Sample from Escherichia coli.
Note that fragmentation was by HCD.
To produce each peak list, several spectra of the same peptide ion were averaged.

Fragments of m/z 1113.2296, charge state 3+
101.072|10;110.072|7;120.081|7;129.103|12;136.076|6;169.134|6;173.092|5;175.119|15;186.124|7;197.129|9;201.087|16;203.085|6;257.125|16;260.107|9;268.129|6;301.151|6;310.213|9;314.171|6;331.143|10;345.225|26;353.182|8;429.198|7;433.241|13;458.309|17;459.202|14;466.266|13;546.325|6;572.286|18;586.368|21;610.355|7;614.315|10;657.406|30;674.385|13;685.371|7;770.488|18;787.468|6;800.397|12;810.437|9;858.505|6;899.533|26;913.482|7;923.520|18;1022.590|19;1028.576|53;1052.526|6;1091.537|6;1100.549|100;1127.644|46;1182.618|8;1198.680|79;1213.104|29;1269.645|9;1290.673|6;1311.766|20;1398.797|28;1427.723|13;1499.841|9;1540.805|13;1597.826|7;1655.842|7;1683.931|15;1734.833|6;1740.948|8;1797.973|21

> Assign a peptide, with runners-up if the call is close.
AMQQLLDLPQPPTAVFC[Carbamidomethyl]HSDVMALGALSQAK (0.99)

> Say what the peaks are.
y21^2+ = 1100.549; y23^2+ = 1213.104; b5 = 572.286; b4 = 459.202; y14 = 1427.723; y4 = 433.241; y7 = 674.385; internal PPTAV = 466.266; b7 = 800.397; y1-H2O = 129.103; b3 = 331.143; immonium Q = 101.072; y24^2+ = 1269.645; b8 = 913.482; b6 = 685.371; immonium H = 110.072; immonium F = 120.081; y16 = 1734.833; y13 = 1290.673; y9 = 858.505; y21-H2O^2+ = 1091.537; y5 = 546.325; y8 = 787.468; b2 = 203.085

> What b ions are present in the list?
b2, b3, b4, b5, b6, b7 and b8.

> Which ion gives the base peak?
m/z 1100.549 is assigned as y21^2+, that is, the last 21 residues (PPTAVFCHSDVMALGALSQAK), charge 2+.

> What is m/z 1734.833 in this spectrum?
The ion observed at m/z 1734.833 is y16. It represents the last 16 residues (FCHSDVMALGALSQAK), charge 1+.